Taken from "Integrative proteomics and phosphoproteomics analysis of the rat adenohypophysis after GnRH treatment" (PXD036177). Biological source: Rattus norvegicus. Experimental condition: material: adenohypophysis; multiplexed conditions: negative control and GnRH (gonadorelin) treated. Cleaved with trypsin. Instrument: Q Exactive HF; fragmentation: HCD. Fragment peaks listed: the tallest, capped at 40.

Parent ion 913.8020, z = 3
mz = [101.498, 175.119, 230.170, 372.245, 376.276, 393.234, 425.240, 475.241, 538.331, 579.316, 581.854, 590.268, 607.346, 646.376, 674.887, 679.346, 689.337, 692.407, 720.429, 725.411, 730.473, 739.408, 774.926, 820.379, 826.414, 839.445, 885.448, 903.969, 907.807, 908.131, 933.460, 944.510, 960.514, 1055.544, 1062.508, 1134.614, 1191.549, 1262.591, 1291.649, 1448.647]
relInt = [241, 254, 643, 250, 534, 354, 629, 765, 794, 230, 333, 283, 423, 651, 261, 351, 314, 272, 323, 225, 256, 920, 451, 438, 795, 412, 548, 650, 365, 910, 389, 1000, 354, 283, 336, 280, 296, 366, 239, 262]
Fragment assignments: 175.12 [y1 +R], 475.24 [y3 +NW], 590.27 [y4 +D], 689.34 [y5 +V], 820.38 [y6 +M], 933.46 [y7 +L], 1062.51 [y8 +E], 1191.55 [y9 +E], 1262.59 [y10 +A], 1448.65 [y12 +GE], 581.85 [b6²⁺], 646.38 [b7²⁺ +E], 674.89 [b8²⁺ +G], 739.41 [b9²⁺ +E], 774.93 [b10²⁺ +A], 839.45 [b11²⁺ +E], 903.97 [b12²⁺ +E], 960.51 [b13²⁺ +L], 908.13 [p-NH3³⁺], 230.17 [intact tag]
Shortlist:
1. (+229.16)-K(+229.16)LNFNSEGEAEELMVDNWR (almost certain)
Mods: a TMT 6/10/11-plex tag on the N-terminus and a TMT 6/10/11-plex tag on K1
Theoretical neutral mass: 2738.3740 Da
Precursor error: +3.7 ppm
Bond coverage: 12 of 18
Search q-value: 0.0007
From protein: Carbonic anhydrase 2 (Ca2, P27139)
Protein positions: 227-245
Organism: Rattus norvegicus